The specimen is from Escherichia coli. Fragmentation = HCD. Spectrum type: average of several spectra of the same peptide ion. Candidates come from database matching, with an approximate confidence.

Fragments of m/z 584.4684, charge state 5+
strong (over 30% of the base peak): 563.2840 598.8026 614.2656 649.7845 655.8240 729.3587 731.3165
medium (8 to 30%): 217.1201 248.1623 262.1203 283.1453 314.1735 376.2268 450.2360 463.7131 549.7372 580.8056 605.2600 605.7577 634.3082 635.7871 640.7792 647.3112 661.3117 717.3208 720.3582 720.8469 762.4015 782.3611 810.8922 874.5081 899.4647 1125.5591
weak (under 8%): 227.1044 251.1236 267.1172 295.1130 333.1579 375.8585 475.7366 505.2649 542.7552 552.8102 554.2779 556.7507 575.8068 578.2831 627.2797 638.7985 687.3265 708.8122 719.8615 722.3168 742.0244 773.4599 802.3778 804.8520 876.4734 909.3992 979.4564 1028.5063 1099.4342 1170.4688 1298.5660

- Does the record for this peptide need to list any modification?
  No, there is none to report.

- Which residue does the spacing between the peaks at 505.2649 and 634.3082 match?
  Observed difference: 129.0433. Matching residue: glutamate (E). Residue mass: 129.0426.

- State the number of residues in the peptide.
  Residue count: 26.

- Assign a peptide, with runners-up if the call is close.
  KGSGEWHGSWDAYFNAPEHKEEGATK
Match confidence: 99%

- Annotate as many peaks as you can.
  248.1623 → y2
505.2649 → y5
634.3082 → y6
762.4015 → y7
899.4647 → y8
450.2360 → y8^2
1028.5063 → y9
1125.5591 → y10
563.2840 → y10^2
375.8585 → y10^3
598.8026 → y11^2
655.8240 → y12^2
729.3587 → y13^2
810.8922 → y14^2
782.3611 → b7
463.7131 → b9^2
556.7507 → b10^2
614.2656 → b11^2
1298.5660 → b12
649.7845 → b12^2
731.3165 → b13^2
804.8520 → b14^2
554.2779 → y10-18^2
647.3112 → y12-17^2
720.3582 → y13-18^2
720.8469 → y13-17^2
802.3778 → y14-17^2
909.3992 → b9-17
605.2600 → b11-18^2
605.7577 → b11-17^2
640.7792 → b12-18^2
722.3168 → b13-18^2
227.1044 → PE internal
262.1203 → FN internal
283.1453 → NAP internal
333.1579 → FNA internal

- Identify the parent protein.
  Ferrienterobactin receptor (fepA, P05825), residues 170 to 195.